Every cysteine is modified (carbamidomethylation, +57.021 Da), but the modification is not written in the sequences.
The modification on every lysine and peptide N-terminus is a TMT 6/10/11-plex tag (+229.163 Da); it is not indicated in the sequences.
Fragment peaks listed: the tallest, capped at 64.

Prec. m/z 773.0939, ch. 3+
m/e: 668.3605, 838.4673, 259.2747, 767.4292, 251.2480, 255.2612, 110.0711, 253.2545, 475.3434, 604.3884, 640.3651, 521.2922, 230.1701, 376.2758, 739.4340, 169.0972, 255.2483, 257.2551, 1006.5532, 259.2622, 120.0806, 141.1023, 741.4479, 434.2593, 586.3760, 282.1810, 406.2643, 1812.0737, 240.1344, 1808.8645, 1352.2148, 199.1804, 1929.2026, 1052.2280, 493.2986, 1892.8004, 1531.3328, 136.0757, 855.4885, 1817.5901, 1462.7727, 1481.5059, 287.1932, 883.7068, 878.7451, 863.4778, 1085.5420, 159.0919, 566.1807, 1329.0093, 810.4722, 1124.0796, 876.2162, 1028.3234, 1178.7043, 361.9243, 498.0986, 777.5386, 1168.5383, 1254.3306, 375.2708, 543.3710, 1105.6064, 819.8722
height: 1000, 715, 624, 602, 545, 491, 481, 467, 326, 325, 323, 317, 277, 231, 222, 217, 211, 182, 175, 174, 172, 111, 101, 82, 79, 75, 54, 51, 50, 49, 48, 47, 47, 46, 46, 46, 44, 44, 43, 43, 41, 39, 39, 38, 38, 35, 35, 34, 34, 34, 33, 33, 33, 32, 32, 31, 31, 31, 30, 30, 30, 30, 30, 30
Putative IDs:
1. GFSFVAPALLDDNHEVK: 0.99
Chemical formula: C101[13C]8H167N23[15N]2O30
Theoretical neutral mass: 2316.2520 Da
Precursor error: +3.4 ppm
Explained intensity: 62%
Cleavages seen: 13 of 16
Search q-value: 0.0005
Species: Mytilus galloprovincialis
Neutral mass: 2316.260 Da
Order not shown by the fragments: P7-A8
Fragment assignments:
mz,ion
668.3605,b_4
838.4673,b_6
767.4292,b_5
110.0711,imm(H)
475.3434,y_2
604.3884,y_3
640.3651,a_4
521.2922,b_3
230.1701,cleaved tag
376.2758,y_1
739.4340,a_5
169.0972,int(AP)
1006.5532,b_8
120.0806,imm(F)
141.1023,int(AP-CO)
741.4479,y_4
434.2593,b_2
586.3760,y_3-H2O
282.1810,int(PAL)
406.2643,a_2
240.1344,int(APA)
493.2986,a_3
855.4885,y_5
1462.7727,b_12
287.1932,b_1
1085.5420,y_7
810.4722,a_6

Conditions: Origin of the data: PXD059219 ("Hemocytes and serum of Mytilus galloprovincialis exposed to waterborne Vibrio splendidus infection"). Source organism: Mytilus galloprovincialis. Conditions of this sample: run type: fraction series; material: hemocytes; tmt mix: 5 control and 5 Vibrio splendidus infected pools; fraction: high pH fraction 6. Proteolysis: trypsin. The instrument was LTQ Orbitrap Elite.